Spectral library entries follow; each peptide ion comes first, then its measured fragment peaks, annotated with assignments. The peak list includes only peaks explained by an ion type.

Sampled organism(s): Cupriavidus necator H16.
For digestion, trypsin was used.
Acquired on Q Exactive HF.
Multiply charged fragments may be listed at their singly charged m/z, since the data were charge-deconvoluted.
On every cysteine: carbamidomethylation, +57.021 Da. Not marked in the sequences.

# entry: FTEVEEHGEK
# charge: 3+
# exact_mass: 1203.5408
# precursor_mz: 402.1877
MZ | height | Ion
102.056 | 9 | immonium E
110.072 | 13 | immonium H
120.081 | 100 | immonium F
129.103 | 18 | y1-H2O
130.086 | 5 | y1-NH3
147.113 | 9 | y1
201.124 | 7 | internal EV-CO
203.103 | 11 | internal TE-CO
211.107 | 2 | internal EV-H2O
213.087 | 2 | internal TE-H2O
221.128 | 8 | a2
229.118 | 2 | internal EV
231.097 | 6 | internal TE
258.147 | 2 | y2-H2O
333.177 | 6 | y3
470.232 | 5 | y4
599.274 | 3 | y5
728.315 | 4 | y6
827.388 | 5 | y7
//
Posterior probability: 0.99